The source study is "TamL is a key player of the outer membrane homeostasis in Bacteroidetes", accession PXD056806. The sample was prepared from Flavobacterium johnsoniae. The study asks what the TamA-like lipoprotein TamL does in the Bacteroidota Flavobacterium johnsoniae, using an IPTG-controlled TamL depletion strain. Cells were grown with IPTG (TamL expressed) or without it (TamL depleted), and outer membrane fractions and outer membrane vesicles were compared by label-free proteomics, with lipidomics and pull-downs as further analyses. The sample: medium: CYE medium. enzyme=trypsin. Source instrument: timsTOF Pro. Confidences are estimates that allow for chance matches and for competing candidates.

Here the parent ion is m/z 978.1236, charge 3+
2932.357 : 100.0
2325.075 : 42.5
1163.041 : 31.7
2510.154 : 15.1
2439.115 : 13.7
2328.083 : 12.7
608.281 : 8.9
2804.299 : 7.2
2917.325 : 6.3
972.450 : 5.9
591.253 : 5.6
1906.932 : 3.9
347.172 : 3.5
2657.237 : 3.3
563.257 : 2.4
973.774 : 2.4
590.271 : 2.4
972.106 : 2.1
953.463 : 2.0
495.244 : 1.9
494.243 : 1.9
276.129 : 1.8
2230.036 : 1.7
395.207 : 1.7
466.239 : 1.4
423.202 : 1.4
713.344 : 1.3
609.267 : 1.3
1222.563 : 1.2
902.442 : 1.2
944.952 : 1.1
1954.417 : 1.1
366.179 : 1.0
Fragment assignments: b3 276.129, internal-AFF 366.179, a4 395.207, b4 423.202, b5 494.243, b6-H2O 590.271, b6-NH3 591.253, b6 608.281, y13++ 713.344, y16++ 902.442, precursor-H2O+++ 972.106, precursor-NH3+++ 972.450, y20++ 1163.041, y20 2325.075, y21 2439.115, y22 2510.154, y23 2657.237, y24 2804.299, precursor 2932.357
Plausible peptides: {"GAFFANPC(+57.02)YTQIHPTC(+57.02)IPVSGDHQSK": "90%"}
PTMs: carbamidomethylation on C8 and carbamidomethylation on C16; Molecular formula: C129H190N36O39S2; Cleavages seen: 7 of 25; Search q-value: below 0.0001; Observed mass: 2931.349 Da; Residues whose order the peaks leave open: G1-A2, P7-T10, Q11-H13, P14-K26